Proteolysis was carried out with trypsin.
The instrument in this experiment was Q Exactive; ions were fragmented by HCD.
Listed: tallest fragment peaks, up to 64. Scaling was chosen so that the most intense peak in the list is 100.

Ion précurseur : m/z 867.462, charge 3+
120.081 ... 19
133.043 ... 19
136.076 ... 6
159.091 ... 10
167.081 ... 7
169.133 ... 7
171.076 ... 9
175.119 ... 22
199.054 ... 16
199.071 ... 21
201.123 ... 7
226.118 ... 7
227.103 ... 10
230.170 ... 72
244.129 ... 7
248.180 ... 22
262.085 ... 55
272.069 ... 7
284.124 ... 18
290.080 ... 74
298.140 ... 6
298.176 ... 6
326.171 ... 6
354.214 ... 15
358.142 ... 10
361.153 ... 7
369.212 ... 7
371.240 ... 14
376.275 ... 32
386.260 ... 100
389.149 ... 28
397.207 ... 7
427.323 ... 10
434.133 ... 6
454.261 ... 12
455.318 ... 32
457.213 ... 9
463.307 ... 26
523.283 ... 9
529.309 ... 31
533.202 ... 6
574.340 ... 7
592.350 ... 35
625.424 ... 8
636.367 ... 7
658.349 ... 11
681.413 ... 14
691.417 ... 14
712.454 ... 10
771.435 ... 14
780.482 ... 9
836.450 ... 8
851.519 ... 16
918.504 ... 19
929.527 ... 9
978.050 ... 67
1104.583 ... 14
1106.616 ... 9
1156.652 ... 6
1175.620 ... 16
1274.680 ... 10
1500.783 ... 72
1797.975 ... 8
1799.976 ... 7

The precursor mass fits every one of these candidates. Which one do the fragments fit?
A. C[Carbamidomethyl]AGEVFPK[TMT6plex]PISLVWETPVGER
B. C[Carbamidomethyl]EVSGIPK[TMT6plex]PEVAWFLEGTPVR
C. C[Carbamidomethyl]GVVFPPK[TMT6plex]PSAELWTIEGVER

Choose B, C[Carbamidomethyl]EVSGIPK[TMT6plex]PEVAWFLEGTPVR.

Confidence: 0.99
Peak assignments: [(290.08, "b2"), (230.17, "cleaved tag"), (1500.78, "y13"), (978.05, "y15^2"), (262.09, "a2"), (455.32, "int(PK[TMT6plex])"), (529.31, "y5"), (389.15, "b3"), (175.12, "y1"), (120.08, "F immonium"), (133.04, "a1"), (918.50, "y8"), (851.52, "int(PK[TMT6plex]PEVA)"), (1175.62, "y10"), (354.21, "y3-NH3"), (371.24, "y3"), (681.41, "int(PK[TMT6plex]PE)"), (771.44, "y7"), (1104.58, "y9"), (658.35, "y6"), (1274.68, "y11"), (159.09, "W immonium"), (427.32, "int(PK[TMT6plex]-CO)"), (227.10, "int(PE)"), (1106.62, "y18^2"), (780.48, "int(PK[TMT6plex]PEV)"), (929.53, "y14^2"), (625.42, "int(GIPK[TMT6plex])"), (397.21, "int(PEVA)"), (272.07, "b2-H2O"), (361.15, "a3"), (226.12, "int(VSG-H2O)"), (244.13, "int(VSG)"), (326.17, "int(PEV)"), (533.20, "b5"), (298.18, "int(TPV)")]